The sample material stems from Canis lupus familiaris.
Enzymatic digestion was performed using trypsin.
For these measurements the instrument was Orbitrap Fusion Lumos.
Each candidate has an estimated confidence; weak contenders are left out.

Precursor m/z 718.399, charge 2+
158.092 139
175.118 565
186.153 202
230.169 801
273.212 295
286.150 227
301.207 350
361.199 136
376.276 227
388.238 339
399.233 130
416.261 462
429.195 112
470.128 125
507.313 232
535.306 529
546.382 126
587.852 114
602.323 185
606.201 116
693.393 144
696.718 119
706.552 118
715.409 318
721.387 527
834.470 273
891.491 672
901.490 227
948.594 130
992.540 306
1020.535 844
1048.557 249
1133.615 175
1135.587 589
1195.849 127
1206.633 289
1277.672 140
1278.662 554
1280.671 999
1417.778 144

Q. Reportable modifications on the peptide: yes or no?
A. Yes, the peptide carries a TMT 6/10/11-plex tag on the N-terminus.

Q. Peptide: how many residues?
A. 10 residues in total.

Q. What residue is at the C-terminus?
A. Arginine, R.

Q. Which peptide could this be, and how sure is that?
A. (tmt)-ASFWLGELQR (confidence 99%)

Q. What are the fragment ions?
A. 175.118 (y1 +R), 416.261 (y3 +LQ), 602.323 (y5 +GE), 715.409 (y6 +L), 901.490 (y7 +W), 1048.557 (y8 +F), 1135.587 (y9 +S), 301.207 (b1 +(tmt)-A), 388.238 (b2 +S), 535.306 (b3 +F), 721.387 (b4 +W), 834.470 (b5 +L), 891.491 (b6 +G), 1020.535 (b7 +E), 1133.615 (b8 +L), 158.092 (y1-NH3), 286.150 (y2-NH3), 399.233 (y3-NH3), 273.212 (a1), 507.313 (a3), 693.393 (a4), 992.540 (a7), 230.169 (intact tag)

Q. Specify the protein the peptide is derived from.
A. Transportin 3 (A0A8C0PNS5), residues 30 to 39 (other genes whose proteins hold it: 2).

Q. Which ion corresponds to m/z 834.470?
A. m/z 834.470 is due to b5, that is, the first 5 residues (ASFWL), charge 1+.